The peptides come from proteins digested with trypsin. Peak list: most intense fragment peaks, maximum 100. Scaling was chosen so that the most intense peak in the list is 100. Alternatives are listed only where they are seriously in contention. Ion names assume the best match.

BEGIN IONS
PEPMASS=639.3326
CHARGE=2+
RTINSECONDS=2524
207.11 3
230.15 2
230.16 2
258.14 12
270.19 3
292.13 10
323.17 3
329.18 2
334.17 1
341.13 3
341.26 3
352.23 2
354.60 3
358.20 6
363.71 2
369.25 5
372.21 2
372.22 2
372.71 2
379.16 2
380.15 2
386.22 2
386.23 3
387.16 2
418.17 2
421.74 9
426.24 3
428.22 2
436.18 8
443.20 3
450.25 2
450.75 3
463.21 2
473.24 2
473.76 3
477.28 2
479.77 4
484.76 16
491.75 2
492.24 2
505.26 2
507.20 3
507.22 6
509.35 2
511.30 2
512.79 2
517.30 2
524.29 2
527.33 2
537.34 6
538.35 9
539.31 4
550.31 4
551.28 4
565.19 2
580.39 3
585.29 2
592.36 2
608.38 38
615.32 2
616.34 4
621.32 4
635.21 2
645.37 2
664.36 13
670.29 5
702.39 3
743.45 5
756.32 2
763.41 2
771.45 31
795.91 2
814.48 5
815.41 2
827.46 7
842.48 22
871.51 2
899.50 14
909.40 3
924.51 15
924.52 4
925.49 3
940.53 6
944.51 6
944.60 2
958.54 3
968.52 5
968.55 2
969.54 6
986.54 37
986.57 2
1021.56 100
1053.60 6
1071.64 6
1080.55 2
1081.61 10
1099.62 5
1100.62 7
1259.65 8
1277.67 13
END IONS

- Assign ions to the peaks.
  y2: 292.13
y3: 379.16
y4: 436.18
y5: 507.22
y6: 670.29
y9: 909.40
b2: 270.19
b3: 369.25
b5: 537.34
b6: 608.38
b7: 771.45
b7++: 386.23
b8: 842.48
b8++: 421.74
b9: 899.50
b9++: 450.25
b10: 986.54
b11: 1099.62
b11++: 550.31
y4-H2O: 418.17
b3-NH3: 352.23
b10-H2O: 968.52
b10-H2O++: 484.76
b11-H2O: 1081.61
a3: 341.26
a5: 509.35
a6: 580.39
a7: 743.45
a9: 871.51
a10: 958.54
b11 isotope: 1100.62

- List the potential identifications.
  LRVPAAYAGSLC[+57.0215] - 99%

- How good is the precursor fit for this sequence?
  -7.2 ppm, based on a calculated m/z of 639.3372.

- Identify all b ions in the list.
  b2, b3, b5, b6, b7, b8, b9, b10 and b11.